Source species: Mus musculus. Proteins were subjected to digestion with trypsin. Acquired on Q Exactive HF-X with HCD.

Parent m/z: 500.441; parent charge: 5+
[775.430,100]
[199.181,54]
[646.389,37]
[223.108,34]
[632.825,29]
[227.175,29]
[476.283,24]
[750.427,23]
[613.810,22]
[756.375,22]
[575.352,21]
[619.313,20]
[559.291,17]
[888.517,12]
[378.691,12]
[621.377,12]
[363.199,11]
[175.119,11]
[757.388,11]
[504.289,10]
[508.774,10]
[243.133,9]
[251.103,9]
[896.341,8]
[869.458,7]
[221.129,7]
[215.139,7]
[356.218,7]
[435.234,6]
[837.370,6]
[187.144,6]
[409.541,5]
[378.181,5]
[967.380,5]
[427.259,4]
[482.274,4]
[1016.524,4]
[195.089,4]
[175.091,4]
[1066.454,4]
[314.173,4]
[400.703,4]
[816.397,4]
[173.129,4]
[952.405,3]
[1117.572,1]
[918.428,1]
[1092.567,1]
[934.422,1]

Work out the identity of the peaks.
[(632.825, "y10^2"), (756.375, "y6"), (619.313, "y5"), (559.291, "y9^2"), (378.691, "y6^2"), (175.119, "y1"), (504.289, "y4"), (508.774, "y8^2"), (869.458, "y7"), (435.234, "y7^2"), (1016.524, "y8"), (1066.454, "b9"), (952.405, "b8"), (1117.572, "y9")]

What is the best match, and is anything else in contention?
VAMEDYKDNPAFTFLHDKNSR (confidence 99%)
Probable co-eluting peptide: LLEAVLTSR (2+, m/z 501.30): b2 227.175, b3 356.218, y3 363.199, y4 476.283, y5 575.352, y6 646.389, y7 775.430, y8 888.517